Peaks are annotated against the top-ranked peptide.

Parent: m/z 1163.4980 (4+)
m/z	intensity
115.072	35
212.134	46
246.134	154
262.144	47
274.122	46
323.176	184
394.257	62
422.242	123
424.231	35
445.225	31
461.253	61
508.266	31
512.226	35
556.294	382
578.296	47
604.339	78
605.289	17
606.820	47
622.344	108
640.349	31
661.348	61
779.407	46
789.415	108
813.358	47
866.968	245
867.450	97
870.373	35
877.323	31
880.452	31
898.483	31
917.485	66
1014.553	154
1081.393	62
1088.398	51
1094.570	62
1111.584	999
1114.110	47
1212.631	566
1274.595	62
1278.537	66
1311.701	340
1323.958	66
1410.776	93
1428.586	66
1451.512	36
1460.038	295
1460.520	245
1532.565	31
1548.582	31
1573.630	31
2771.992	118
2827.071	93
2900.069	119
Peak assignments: y10 1111.58, y11 1212.63, y10^2+ 556.29, y12 1311.70, b24^2+ 1460.04, y16^2+ 866.97, y9 1014.55, internal-PPQV 422.24, b23 2771.99, y7 789.42, y13 1410.78, y8 917.49, y10-NH3 1094.57, y4 461.25, y11^2+ 606.82, b28^3+ 1114.11, b7 813.36, b2 274.12, b24-NH3^2+ 1451.51, b13 1548.58
Suggested sequence: C[Carbamidomethyl]IPASFHC[Carbamidomethyl]DEESDC[Carbamidomethyl]PDRSDEFGC[Carbamidomethyl]M[Oxidation]PPQVVTPPQQSIQASR
Assignment confidence: 90%
Mods: carbamidomethylation on C1, carbamidomethylation on C8, carbamidomethylation on C14, carbamidomethylation on C23 and oxidation on M24
Formula: C191H292N56O70S5
Mass error: +0.3 ppm
Share of listed intensity explained: 64%
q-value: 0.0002
Organism: Mus musculus
Neutral mass: 4649.963 Da
Order taken from the database: C1-I2, P3-H7, C8-D13, C14-C23, P25-Q27, Q34-I36, Q37-R40

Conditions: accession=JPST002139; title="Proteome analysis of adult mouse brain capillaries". The sample material stems from Mus musculus. Sample details: time: adult. Cleaved with trypsin. Spectrometer: TripleTOF 5600.